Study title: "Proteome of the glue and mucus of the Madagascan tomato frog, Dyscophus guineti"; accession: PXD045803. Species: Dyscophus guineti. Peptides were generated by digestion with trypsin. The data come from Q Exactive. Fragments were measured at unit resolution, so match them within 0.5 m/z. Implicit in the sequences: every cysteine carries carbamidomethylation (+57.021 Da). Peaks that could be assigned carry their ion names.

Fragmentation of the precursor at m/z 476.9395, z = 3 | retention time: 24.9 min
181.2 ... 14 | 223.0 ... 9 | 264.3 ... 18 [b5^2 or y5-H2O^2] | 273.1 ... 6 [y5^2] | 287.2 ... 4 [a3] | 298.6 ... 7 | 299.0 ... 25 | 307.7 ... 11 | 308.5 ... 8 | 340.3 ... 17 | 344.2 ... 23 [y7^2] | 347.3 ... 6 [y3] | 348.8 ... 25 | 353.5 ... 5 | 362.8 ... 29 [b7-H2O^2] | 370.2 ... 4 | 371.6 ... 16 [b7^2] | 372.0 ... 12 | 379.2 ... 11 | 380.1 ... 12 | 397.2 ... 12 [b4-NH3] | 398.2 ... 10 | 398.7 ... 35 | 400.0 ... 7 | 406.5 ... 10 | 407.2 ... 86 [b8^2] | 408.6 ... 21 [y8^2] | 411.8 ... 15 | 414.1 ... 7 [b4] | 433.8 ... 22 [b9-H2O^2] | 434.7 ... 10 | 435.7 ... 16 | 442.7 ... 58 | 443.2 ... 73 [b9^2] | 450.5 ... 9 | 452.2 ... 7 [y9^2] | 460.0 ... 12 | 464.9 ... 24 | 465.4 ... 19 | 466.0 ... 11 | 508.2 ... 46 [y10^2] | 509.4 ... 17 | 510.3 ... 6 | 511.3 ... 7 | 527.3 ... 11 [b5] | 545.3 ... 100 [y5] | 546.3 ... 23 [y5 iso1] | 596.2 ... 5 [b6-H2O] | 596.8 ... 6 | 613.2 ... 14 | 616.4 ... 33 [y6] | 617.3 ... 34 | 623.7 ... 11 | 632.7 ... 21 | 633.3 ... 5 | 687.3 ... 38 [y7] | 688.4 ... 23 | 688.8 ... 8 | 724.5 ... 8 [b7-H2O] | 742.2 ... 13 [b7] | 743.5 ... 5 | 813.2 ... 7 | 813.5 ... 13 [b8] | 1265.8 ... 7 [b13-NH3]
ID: QVSVISQAAPTTVK (0.99)
Monoisotopic mass: 1427.7984 Da; Backbone bonds with an ion: 7 of 13; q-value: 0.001; From protein: PRIT domain-containing protein (A0AAU7BBB6); Precursor neutral mass: 1427.797 Da; Stretches of unproven order: Q1-V4, P10-T11, T12-K14